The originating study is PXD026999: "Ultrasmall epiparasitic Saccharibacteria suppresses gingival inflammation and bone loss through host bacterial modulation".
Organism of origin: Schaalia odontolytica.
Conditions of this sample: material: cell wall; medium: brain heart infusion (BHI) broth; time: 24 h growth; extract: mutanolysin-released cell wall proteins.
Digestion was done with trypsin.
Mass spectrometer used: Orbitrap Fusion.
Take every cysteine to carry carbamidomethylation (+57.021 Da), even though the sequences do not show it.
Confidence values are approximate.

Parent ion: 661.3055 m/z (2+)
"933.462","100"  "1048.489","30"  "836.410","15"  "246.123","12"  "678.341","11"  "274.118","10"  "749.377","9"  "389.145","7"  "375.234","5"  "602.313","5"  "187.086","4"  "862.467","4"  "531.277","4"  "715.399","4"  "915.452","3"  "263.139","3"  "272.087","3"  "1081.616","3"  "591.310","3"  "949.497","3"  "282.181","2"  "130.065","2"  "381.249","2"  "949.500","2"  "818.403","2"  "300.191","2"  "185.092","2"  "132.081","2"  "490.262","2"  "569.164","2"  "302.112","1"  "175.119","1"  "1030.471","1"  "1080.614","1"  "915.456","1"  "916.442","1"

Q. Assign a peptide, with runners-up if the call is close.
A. SWDPSASTDSLR
Match confidence: 99%

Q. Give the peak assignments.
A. {"175.12": "y_1", "375.23": "y_3", "490.26": "y_4", "591.31": "y_5", "678.34": "y_6", "749.38": "y_7", "836.41": "y_8", "933.46": "y_9", "1048.49": "y_10", "274.12": "b_2", "389.15": "b_3", "818.40": "y_8-H2O", "915.45": "y_9-H2O", "916.44": "y_9-NH3", "1030.47": "y_10-H2O", "246.12": "a_2", "185.09": "int PS", "302.11": "int WD"}

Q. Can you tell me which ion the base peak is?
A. For m/z 933.462, the assignment is y_9: the last 9 residues (PSASTDSLR), charge 1+.

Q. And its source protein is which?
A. Extracellular solute-binding protein (FOC40_02760, A0A857A5Y4), residues 170 to 181 (not unique: other genes encoding it, 2).